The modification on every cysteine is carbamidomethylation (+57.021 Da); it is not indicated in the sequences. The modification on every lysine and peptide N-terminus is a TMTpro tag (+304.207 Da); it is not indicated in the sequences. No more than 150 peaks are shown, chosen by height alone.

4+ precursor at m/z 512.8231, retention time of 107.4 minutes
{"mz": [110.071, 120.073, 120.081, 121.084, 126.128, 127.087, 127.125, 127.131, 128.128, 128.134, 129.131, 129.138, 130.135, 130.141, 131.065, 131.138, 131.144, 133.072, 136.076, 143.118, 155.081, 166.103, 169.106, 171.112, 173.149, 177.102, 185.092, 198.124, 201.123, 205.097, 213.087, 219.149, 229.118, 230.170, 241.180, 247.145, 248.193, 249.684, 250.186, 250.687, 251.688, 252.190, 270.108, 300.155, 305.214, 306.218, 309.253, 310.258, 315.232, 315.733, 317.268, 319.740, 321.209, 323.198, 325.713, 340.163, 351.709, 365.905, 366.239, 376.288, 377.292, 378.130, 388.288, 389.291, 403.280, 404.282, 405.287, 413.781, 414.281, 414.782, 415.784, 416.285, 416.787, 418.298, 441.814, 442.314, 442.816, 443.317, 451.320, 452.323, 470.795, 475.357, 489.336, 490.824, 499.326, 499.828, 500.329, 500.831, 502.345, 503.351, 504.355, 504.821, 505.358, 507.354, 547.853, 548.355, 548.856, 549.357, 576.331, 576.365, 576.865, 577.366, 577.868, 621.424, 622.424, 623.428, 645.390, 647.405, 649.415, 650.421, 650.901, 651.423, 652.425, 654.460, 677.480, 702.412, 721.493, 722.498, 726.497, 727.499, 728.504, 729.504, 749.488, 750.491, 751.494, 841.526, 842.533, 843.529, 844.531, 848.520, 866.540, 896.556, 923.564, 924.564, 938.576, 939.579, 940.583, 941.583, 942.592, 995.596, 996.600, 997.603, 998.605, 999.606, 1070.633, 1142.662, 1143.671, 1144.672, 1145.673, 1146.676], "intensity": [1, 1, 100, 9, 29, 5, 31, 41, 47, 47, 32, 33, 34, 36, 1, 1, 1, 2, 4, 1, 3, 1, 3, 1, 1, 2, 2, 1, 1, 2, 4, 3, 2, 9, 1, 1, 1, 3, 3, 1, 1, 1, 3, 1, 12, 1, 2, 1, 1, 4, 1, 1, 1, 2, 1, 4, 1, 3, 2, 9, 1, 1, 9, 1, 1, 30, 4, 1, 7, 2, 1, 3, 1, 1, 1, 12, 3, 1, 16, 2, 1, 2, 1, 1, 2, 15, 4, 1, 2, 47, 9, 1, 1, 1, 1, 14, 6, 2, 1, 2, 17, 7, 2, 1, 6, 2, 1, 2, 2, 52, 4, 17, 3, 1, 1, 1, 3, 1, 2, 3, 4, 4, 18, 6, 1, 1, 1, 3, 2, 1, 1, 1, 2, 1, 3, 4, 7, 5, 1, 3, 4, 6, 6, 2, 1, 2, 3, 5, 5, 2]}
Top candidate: VVFVFGPDKK, confident, 99%
Formula: C80[13C]21H161N15[15N]6O22; Error: -0.9 ppm; Intensity explained: 81%; Bond coverage: 9 of 9; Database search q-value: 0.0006; Protein match: Peroxiredoxin-6 (PRDX6, P30041); Protein positions: 133-142; Neutral mass: 2047.263 Da; Residues the ladder does not order: none
Marked peaks:
120.08  imm. F
121.08  imm. F 13C
126.13  reporter ion
127.09  GP-CO internal
127.13  reporter ion
127.13  reporter ion
128.13  reporter ion
128.13  reporter ion
129.13  reporter ion
129.14  reporter ion
130.14  reporter ion
130.14  reporter ion
131.14  reporter ion
131.14  reporter ion
155.08  GP internal
177.10  FG-CO internal
185.09  PD-CO internal
205.10  FG internal
213.09  PD internal
219.15  VF-CO internal
247.15  VF internal
270.11  GPD internal
305.21  tag ion
306.22  tag ion 13C
365.91  y4^3+
366.24  y4^3+ 13C
376.29  a1
377.29  a1 13C
404.28  b1
405.29  b1 13C
442.31  y2^2+
442.82  y2^2+ 13C
443.32  y2^2+ 13C2
451.32  y1
452.32  y1 13C
475.36  a2
490.82  y3-H2O^2+
499.83  y3^2+
500.33  y3^2+ 13C
500.83  y3^2+ 13C2
503.35  b2
504.36  b2 13C
505.36  b2 13C2
548.36  y4^2+
548.86  y4^2+ 13C
549.36  y4^2+ 13C2
576.87  y5^2+
577.37  y5^2+ 13C
577.87  y5^2+ 13C2
622.42  a3
623.43  a3 13C
645.39  PDK internal
650.42  b3
651.42  b3 13C
652.43  b3 13C2
702.41  GPDK internal
721.49  a4
722.50  a4 13C
749.49  b4
750.49  b4 13C
751.49  b4 13C2
896.56  b5

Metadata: The sample was sourced from Homo sapiens. The protease used was trypsin. Instrument: Orbitrap Exploris 480; fragmentation: HCD.